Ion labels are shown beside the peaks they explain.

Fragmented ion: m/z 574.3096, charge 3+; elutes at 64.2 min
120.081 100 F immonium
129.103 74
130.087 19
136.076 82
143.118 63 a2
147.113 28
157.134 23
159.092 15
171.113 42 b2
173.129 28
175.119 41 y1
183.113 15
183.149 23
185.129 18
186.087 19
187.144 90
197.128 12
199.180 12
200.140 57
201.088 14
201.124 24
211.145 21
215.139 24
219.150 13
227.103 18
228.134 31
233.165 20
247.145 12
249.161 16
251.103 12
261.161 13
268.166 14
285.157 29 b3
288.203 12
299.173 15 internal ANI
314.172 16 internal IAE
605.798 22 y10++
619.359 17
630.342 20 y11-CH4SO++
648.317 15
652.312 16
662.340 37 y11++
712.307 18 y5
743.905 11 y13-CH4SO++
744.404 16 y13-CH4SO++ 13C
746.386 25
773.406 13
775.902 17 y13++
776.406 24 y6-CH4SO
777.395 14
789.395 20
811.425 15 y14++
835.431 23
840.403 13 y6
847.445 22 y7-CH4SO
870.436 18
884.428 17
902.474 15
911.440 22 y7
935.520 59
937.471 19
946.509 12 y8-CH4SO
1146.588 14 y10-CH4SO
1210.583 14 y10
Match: VANIIAEVAKNEFM(ox)R [99%]
Calculated monoisotopic mass: 1719.8978 Da
Bond coverage: 9 of 14
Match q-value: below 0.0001
Organism: Homo sapiens
Neutral mass: 1719.907 Da
Order taken from the database: A6-V8, N11-M14

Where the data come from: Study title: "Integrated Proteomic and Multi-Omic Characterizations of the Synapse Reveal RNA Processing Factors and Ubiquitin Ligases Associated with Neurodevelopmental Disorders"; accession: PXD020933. Species in the dataset: Homo sapiens and Mus musculus. The study maps the composition of the excitatory synapse by proteomics of postsynaptic density (PSD) preparations from human iPSC-derived induced neurons and third-trimester fetal human cortex. It also maps the interactors of the neurodevelopmental disorder proteins CUL3 and DDX3X by immunoprecipitation from adult mouse cortex, with IgG as control. Sample conditions: strain: hiPSC-derived induced neurons; material: induced neurons; time: 3 weeks; extract: postsynaptic density fraction. Protease for the digest: trypsin. Fragmentation was carried out by HCD, with Q Exactive as the instrument.